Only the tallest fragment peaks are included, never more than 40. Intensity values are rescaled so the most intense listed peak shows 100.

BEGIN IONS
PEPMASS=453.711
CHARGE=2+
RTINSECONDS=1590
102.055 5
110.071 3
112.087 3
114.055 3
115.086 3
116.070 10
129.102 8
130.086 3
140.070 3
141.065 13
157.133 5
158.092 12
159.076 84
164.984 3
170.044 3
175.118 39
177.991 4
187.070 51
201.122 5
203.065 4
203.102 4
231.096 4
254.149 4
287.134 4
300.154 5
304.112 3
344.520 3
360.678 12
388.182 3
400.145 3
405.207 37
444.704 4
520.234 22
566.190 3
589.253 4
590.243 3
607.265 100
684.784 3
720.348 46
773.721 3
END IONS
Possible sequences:
  DALSDTER (prob. 0.99)
Modified residues: none | Formula: C35H59N11O17 | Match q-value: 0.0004 | Protein match: Bm7212 (bma-cand-1, A0A0K0JRD2) | Taxon: Brugia malayi
Peak annotations: 175.12 (y1) | 405.21 (y3) | 520.23 (y4) | 607.27 (y5) | 720.35 (y6) | 360.68 (y6 2+) | 187.07 (b2) | 300.15 (b3) | 158.09 (y1-NH3) | 287.13 (y2-NH3) | 388.18 (y3-NH3) | 589.25 (y5-H2O) | 590.24 (y5-NH3) | 159.08 (a2) | 444.70 (precursor-H2O 2+) | 201.12 (internal LS) | 203.07 (internal SD) | 203.10 (internal TE-CO) | 231.10 (internal TE) | 304.11 (internal SDT) | 102.06 (imm(E)) | 112.09 (imm(R-NH3))

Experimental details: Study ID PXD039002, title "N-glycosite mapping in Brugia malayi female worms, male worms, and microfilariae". Species: Brugia malayi. Conditions of this sample: material: whole worms; time: adult female; treatment: PNGase F deglycosylation in 18O water; extract: total tryptic peptides (no enrichment). Digestion enzyme: trypsin. These are HCD spectra acquired on Q Exactive.